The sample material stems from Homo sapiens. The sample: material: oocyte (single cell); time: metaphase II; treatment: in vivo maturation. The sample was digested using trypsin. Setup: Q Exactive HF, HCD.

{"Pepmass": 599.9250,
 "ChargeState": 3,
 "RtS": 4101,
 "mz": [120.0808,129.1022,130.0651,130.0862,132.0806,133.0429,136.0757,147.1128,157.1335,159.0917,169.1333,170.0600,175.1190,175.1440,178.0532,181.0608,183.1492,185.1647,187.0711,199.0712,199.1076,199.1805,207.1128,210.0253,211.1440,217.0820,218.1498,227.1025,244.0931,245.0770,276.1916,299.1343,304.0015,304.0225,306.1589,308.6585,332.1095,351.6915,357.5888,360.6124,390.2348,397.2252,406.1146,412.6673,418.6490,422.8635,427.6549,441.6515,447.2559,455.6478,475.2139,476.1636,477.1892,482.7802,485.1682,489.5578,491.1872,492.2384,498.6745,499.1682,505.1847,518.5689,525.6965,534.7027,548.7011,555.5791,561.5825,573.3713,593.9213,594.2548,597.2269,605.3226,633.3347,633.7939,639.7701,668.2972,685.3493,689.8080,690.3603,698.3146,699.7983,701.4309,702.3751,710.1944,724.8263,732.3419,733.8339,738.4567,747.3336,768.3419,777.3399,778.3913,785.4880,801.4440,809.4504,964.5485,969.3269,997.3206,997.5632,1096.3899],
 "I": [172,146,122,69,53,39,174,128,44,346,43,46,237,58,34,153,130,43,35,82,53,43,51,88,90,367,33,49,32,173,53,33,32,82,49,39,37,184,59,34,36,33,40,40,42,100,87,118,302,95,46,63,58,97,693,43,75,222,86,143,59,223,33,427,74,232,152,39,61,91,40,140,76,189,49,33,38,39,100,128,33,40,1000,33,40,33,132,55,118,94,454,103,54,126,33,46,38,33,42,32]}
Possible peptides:
* DESAEAC(cam)PVVPLWMR, carrying a calcium ion in place of two protons (+37.947 Da) at an undetermined site - 0.90
From protein: NACHT, LRR and PYD domains-containing protein 5 (NLRP5, P59047)
Position in protein: 747-761
Species: Homo sapiens
Precursor neutral mass: 1796.753 Da
Assignments:
y1	175.1190
y2	306.1589
y3	492.2384
y4	605.3226
y5	702.3751
y5++	351.6915
y6	801.4440
y8	997.5632
y11++	698.3146
y12++	733.8339
y12+++	489.5578
y13+++	518.5689
y14+++	561.5825
b2	245.0770
b3	332.1095
b9	997.3206
b10	1096.3899
y3-NH3	475.2139
y5-NH3	685.3493
y11-NH3++	689.8080
y12-H2O++	724.8263
y13-H2O++	768.3419
a2	217.0820
a9	969.3269
precursor-H2O+++	593.9213
precursor-NH3+++	594.2548
int(PLW)	397.2252
immonium C(cam)	133.0429
immonium W	159.0917